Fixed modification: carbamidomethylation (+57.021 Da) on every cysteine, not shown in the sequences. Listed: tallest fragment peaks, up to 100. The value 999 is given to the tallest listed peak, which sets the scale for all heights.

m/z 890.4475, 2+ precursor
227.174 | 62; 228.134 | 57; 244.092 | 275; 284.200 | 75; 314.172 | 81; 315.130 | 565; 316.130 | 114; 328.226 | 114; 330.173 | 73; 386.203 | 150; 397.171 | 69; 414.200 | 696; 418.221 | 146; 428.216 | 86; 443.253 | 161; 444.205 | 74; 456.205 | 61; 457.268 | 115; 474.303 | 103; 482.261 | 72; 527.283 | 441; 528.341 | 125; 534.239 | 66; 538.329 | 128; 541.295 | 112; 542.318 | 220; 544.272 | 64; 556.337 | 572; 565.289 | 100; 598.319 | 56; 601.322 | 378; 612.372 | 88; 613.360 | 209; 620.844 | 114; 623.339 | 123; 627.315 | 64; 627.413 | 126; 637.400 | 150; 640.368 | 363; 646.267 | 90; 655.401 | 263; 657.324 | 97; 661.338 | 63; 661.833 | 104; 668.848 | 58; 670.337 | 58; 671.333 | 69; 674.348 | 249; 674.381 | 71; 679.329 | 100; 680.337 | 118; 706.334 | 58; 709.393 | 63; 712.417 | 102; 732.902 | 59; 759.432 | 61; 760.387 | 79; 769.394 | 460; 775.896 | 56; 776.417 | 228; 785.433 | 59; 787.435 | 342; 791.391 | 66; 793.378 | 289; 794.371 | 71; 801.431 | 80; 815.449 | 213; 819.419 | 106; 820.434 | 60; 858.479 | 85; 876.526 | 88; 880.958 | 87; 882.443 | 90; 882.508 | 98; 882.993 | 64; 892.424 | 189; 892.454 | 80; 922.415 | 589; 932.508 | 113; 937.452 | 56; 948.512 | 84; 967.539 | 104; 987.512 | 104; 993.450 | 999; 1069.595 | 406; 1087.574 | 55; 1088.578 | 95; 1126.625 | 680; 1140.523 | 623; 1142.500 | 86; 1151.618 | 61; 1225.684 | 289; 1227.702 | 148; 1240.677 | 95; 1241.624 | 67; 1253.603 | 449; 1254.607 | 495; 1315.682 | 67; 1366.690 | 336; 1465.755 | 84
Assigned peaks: none made
Putative IDs: unassigned
Observed mass: 1778.880 Da

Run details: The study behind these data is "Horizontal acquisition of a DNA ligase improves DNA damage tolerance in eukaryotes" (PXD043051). The sample was prepared from Adineta vaga. Sample conditions: material: whole animal soluble protein extract. The proteins were cleaved with trypsin. Measured on timsTOF Pro.